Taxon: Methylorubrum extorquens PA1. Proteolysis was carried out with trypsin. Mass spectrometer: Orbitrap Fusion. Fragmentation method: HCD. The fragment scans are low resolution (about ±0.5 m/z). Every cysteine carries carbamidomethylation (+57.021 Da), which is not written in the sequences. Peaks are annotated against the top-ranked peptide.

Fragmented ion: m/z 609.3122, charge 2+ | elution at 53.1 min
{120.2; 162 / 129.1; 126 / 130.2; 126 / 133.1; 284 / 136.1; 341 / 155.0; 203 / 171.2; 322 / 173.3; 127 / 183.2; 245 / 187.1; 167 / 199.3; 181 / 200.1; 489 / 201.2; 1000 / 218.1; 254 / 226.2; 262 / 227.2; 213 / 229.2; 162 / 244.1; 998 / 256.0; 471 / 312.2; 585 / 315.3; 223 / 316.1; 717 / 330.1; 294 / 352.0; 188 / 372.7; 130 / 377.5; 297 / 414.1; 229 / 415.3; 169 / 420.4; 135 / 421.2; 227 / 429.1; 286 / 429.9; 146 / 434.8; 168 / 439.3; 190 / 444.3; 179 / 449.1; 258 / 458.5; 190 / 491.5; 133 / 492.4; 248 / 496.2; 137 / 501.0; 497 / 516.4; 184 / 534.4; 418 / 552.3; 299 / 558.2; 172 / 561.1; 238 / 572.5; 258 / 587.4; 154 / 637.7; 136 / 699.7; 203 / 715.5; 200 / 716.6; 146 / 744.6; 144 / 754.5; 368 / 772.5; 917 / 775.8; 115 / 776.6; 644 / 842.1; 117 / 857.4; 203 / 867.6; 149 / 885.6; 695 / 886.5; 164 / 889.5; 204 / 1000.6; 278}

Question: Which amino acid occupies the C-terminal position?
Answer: A, alanine.

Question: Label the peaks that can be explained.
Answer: y2 +QA 218.1, b4 439.3, b5 +L 552.3, b6 +Y 715.5, b7 +G 772.5, b8 +L 885.6, b9 +D 1000.6, b9 2+ 501.0, y2-H2O 200.1, y3-H2O 315.3, b4-H2O 421.2, b5-H2O 534.4, b7-H2O 754.5, b8-H2O 867.6, a2 187.1, imm. Y 136.1, b8 iso1 886.5

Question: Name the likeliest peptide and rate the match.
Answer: TLHSLYGLDQA
How sure: 99%